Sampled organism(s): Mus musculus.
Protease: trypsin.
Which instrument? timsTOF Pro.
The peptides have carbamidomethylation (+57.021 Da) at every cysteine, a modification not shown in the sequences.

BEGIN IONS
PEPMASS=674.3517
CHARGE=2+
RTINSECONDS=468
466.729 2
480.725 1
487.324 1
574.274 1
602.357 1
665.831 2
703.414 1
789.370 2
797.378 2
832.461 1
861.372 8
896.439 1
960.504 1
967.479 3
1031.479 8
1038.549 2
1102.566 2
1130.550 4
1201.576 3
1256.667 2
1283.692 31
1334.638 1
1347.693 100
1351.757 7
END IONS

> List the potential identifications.
LAREEM(ox)DVAVAK - 0.99

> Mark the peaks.
480.725 b8++
487.324 y5+
602.357 y6+
665.831 prec-NH3++
797.378 b7-CH4SO+
861.372 b7+
896.439 b8-CH4SO+
967.479 b9-CH4SO+
1031.479 b9+
1130.550 b10+
1201.576 b11+
1347.693 prec+